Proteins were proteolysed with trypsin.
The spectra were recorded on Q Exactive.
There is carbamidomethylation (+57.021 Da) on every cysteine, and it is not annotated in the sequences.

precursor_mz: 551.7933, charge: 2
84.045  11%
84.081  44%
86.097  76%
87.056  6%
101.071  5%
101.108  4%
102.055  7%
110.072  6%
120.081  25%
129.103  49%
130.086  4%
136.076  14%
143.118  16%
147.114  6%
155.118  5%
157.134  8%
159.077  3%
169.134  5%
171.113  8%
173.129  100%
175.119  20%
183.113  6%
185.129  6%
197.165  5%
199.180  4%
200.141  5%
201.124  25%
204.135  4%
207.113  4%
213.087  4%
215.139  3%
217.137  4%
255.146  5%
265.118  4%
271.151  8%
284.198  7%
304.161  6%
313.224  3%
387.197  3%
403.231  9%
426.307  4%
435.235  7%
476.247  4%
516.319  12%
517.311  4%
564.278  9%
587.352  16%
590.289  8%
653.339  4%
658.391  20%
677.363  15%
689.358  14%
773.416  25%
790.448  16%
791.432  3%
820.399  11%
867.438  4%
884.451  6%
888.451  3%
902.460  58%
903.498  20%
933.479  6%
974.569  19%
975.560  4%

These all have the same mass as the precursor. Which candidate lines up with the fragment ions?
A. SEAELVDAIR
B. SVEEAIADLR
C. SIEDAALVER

C = SIEDAALVER. Match counts for b and y ions: 1 for A, 4 for B and 9 for C.

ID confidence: almost certain, 99%
Annotated peaks: 175.119 -> y1 | 304.161 -> y2 | 403.231 -> y3 | 516.319 -> y4 | 587.352 -> y5 | 658.391 -> y6 | 773.416 -> y7 | 902.460 -> y8 | 201.124 -> b2 | 884.451 -> y8-H2O | 183.113 -> b2-H2O | 173.129 -> a2 | 157.134 -> AL-CO internal | 185.129 -> AL internal | 284.198 -> ALV internal | 84.045 -> imm E-H2O | 86.097 -> imm L/I | 102.055 -> imm E